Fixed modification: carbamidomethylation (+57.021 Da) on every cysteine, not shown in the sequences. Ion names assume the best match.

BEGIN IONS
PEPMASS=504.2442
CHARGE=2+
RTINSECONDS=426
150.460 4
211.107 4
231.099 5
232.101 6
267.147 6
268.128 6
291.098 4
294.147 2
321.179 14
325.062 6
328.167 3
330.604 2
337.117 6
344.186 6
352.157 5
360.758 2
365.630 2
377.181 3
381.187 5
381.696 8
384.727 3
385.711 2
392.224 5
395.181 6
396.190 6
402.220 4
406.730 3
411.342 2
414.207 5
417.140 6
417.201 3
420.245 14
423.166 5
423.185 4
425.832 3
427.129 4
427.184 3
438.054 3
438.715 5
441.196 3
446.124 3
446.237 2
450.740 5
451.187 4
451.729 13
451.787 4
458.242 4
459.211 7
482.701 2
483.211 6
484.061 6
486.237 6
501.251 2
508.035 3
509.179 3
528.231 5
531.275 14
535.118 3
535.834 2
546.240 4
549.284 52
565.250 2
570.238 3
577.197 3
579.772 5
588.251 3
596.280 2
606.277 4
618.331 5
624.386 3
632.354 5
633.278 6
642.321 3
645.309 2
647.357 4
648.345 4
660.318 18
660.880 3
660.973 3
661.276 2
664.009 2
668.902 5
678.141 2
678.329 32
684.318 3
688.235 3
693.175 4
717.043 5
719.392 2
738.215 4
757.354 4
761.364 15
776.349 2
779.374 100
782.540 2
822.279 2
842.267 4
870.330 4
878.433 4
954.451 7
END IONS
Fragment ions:
* 321.18 = y3 +SSK
* 420.25 = y4 +V
* 549.28 = y5 +E
* 678.33 = y6 +E
* 779.37 = y7 +T
* 878.43 = y8 +V
* 459.21 = b4
* 588.25 = b5 +E
* 531.28 = y5-H2O
* 660.32 = y6-H2O
* 761.36 = y7-H2O
* 381.19 = y7-H2O^2
* 211.11 = b2-H2O
* 441.20 = b4-H2O
* 570.24 = b5-H2O
* 231.10 = int(TE)
Assignment: EVTEEVSSK
Estimated probability: 99%
Modified residues: none | Monoisotopic mass: 1006.4819 Da | Intensity explained: 47% | Bond coverage: 6 of 8 | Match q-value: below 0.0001 | Residues whose order the peaks leave open: S7-K9

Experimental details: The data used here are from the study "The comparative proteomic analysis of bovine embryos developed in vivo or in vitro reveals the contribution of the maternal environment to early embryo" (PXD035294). Species sampled: Bos taurus. Conditions of this sample: material: pool of 4 embryos; time: 4-6 cell stage. For digestion, trypsin was used. The peptides were measured on timsTOF.